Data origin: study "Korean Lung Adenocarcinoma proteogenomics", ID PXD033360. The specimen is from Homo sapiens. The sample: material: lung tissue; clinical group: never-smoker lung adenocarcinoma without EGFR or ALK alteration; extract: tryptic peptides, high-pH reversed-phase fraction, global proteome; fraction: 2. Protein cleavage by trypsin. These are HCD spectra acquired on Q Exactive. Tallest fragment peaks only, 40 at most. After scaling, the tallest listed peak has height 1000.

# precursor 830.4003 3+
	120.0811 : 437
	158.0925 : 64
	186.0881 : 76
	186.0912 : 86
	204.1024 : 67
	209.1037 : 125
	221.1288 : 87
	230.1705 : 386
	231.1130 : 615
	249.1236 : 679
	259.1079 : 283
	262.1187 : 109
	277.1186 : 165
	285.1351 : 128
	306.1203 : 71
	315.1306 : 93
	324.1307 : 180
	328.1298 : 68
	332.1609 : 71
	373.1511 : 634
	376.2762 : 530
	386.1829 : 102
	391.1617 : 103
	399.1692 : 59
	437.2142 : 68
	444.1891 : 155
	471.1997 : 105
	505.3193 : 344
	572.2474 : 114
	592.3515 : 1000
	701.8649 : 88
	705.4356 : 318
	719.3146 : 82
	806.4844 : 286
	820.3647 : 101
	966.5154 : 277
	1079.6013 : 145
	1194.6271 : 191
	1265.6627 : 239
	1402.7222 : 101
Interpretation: EFNAETFTFHADIC(+57.02)TLSEK(+229.16)
Estimated confidence: almost certain, 99%
Lower-ranked matches: -
Modifications: carbamidomethylation on C14 and a TMT 6/10/11-plex tag on K19 | Formula: C108[13C]4H166N25[15N]O36S | Calculated monoisotopic mass: 2488.1783 Da | Share of listed intensity explained: 84% | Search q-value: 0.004 | From protein: Albumin (ALB, P02768) | Neutral mass: 2488.179 Da | Order not shown by the fragments: E1-F2, A4-F9
Peak labels: imm. F (120.0811), int(NA-CO) (158.0925), int(NA) (186.0881), int(HA) (209.1037), tag ion (230.1705), a2 (249.1236), b2-H2O (259.1079), int(FN) (262.1187), b2 (277.1186), int(FH) (285.1351), int(NAE) (315.1306), int(HAD) (324.1307), b3-H2O (373.1511), y1 (376.2762), int(TFH) (386.1829), b3 (391.1617), int(HADI) (437.2142), b4-H2O (444.1891), int(FHAD) (471.1997), y2 (505.3193), y3 (592.3515), y10++ (701.8649), y4 (705.4356), y5 (806.4844), y6 (966.5154), y7 (1079.6013), y8 (1194.6271), y9 (1265.6627), y10 (1402.7222)